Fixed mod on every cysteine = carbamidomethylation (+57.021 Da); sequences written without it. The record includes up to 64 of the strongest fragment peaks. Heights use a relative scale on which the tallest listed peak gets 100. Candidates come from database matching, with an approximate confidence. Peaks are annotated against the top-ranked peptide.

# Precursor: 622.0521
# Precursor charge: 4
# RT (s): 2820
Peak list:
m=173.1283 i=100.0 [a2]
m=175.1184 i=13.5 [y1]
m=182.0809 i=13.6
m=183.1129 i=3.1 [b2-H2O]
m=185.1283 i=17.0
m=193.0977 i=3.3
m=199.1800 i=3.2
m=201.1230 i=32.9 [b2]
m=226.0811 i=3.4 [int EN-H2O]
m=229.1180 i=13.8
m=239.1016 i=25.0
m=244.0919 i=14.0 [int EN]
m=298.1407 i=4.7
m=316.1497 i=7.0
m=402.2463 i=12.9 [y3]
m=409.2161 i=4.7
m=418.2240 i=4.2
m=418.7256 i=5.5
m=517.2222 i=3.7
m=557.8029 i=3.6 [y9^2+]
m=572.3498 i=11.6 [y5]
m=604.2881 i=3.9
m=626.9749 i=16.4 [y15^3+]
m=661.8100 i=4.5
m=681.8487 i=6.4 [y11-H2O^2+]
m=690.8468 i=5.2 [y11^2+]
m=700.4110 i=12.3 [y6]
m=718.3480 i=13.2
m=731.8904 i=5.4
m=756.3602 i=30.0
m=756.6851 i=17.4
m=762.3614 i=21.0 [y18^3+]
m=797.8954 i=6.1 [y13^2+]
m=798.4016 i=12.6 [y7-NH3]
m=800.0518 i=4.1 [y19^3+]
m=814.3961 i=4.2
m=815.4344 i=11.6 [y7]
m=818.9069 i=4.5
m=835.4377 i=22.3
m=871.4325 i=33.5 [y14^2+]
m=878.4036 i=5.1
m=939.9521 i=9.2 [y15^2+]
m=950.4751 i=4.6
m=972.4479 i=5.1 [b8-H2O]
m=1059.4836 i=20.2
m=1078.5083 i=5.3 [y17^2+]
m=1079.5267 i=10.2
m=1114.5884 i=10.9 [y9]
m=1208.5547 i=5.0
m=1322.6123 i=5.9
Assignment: SLENYHFVDEHGK[GG]DQGINIR
Reliability: very high
PTMs: a diglycine remnant of ubiquitin on K13
Calculated monoisotopic mass: 2484.1782 Da
Mass error: +0.4 ppm
Explained intensity: 58%
Protein match: Clathrin interactor 1 (Clint1, Q99KN9)
Species: Mus musculus

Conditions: The biological material was derived from Mus musculus. Conditions of this sample: material: macrophages; treatment: vehicle (PBS); extract: K-ε-GG ubiquitin remnant peptide enrichment. The enzyme used for digestion was trypsin. For these measurements the instrument was Q Exactive and fragmentation was done by HCD.